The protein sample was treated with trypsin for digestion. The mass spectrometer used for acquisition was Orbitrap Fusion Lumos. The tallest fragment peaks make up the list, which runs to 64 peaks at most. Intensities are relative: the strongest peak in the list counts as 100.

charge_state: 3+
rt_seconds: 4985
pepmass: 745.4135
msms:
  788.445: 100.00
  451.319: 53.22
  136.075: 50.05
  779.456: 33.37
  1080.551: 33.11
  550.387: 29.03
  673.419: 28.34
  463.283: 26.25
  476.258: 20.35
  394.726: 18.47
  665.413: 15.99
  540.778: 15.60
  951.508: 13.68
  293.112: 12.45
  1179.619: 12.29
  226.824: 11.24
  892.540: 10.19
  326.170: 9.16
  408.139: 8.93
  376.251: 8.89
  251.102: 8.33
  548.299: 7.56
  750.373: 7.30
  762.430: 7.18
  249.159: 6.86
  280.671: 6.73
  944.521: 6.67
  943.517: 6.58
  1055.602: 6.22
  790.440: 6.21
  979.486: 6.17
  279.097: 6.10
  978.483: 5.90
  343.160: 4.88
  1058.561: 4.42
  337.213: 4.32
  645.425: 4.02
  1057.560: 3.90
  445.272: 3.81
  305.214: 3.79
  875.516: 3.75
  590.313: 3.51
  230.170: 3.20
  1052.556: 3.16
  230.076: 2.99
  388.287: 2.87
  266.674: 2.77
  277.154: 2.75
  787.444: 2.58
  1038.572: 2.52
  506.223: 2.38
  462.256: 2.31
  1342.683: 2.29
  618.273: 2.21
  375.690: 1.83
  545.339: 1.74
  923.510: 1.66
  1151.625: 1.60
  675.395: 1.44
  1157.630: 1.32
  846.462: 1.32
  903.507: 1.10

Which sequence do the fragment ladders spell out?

Precursor m/z 745.4135 at 3+ works out to 2233.219 Da neutral mass.

The y series is read from the C-terminus and starts from water plus a proton (19.018):
y1 451.319: +432.301 = K(+304.21)
y2 550.387: +99.068 = V
y3 665.413: +115.026 = D
y4 779.456: +114.043 = N
y5 892.540: +113.084 = L/I
y6 1055.602: +163.062 = Y
MH+ exceeds the last y ion by 1178.62, corresponding to residues not identified by this step

For the b series, read from the N-terminus and start from a proton (1.007):
b1 376.251: +375.244 = A with the terminal +304.21
b2 463.283: +87.032 = S
b4 673.419: +210.136 = a gap that could be L/I + P
b5 788.445: +115.026 = D
b6 951.508: +163.063 = Y
b7 1080.551: +129.043 = E
b8 1179.619: +99.068 = V
b9 1342.683: +163.064 = Y

That gives (tmtpro)-AS{210.136}DYEVYLNDVK(tmtpro); these steps do not settle the rest. Read L as L or I.

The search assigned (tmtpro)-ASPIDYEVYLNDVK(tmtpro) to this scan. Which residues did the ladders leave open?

210.136 Da is PI, whose residues add up to 210.137.
Whole peptide: calculated 2233.213 Da, measured 2233.219.

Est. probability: 99%
Assignments: imm Y (136.075) | internal-ND (230.076) | internal-YL-CO (249.159) | internal-DY-CO (251.102) | internal-YL (277.154) | internal-DY (279.097) | internal-YE (293.112) | tag ion (305.214) | internal-PID (326.170) | internal-LND (343.160) | b1 (376.251) | internal-DYE (408.139) | b2-H2O (445.272) | y1 (451.319) | b2 (463.283) | internal-YLND (506.223) | y2 (550.387) | internal-PIDYE (618.273) | a4 (645.425) | y3 (665.413) | b4 (673.419) | y4-NH3 (762.430) | y4 (779.456) | b5 (788.445) | y5-NH3 (875.516) | y5 (892.540) | a6 (923.510) | b6 (951.508) | y6-NH3 (1038.572) | a7 (1052.556) | y6 (1055.602) | b7 (1080.551) | a8 (1151.625) | b8 (1179.619) | b9 (1342.683)